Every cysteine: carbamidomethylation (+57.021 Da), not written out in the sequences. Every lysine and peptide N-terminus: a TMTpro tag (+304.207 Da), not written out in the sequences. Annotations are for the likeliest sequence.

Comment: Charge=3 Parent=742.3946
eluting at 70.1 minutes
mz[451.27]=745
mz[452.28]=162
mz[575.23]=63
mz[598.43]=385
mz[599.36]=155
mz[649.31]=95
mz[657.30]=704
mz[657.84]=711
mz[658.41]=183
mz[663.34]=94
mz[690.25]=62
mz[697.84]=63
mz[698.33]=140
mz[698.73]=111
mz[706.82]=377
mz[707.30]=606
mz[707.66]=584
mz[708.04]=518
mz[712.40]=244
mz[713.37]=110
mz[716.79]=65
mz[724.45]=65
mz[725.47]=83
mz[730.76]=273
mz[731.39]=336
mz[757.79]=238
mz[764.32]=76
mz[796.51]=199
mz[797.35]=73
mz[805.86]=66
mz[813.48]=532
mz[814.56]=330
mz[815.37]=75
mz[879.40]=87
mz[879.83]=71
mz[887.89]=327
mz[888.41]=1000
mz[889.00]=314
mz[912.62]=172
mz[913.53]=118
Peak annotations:
y1 451.27
y1 13C 452.28
y2 598.43
y2 13C 599.36
b10++ 657.30
b4 663.34
b11-H2O++ 697.84
b11++ 707.30
y3 712.40
y3 13C 713.37
y10++ 731.39
b12++ 757.79
b5 764.32
y4-NH3 796.51
y4-NH3 13C 797.35
y4 813.48
b14++ 888.41
y5 912.62
y5 13C 913.53
Potential peptides:
1) EGTATSNSNFVTNFK (0.99)
Modified residues: only the fixed ones; Calculated monoisotopic mass: 2224.1621 Da; Precursor mass error: -0.1 ppm; Explained intensity: 57%; Bond coverage: 7 of 14; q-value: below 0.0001; Protein: Oligopeptide ABC transporter, periplasmic oligopeptide-binding protein OppA (KY5_5861c, A0A291QGP2); Residues: 155-169; Species: Streptomyces formicae; Neutral mass: 2224.162 Da; Residues the ladder does not order: E1-A4, S6-F10

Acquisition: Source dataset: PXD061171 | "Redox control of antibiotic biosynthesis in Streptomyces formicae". Sample from Streptomyces formicae. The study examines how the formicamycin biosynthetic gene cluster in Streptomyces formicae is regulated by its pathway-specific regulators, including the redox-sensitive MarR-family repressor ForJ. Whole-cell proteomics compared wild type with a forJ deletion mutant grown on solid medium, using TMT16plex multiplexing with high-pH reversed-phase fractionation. Biomass from SFM agar (5 days, cellophane) lysed in SDS, chloroform/methanol precipitation, trypsin digestion in SDC, TMT16plex labelling, pooled, high-pH reversed-phase fractionation, LC-MS/MS on Orbitrap Eclipse. Conditions of this sample: material: whole-cell biomass; medium: SFM agar; time: 5 days growth. Digested with trypsin. The instrument was Orbitrap Eclipse, and the fragmentation method was CID. MS2 resolution: low (0.5 m/z tolerance).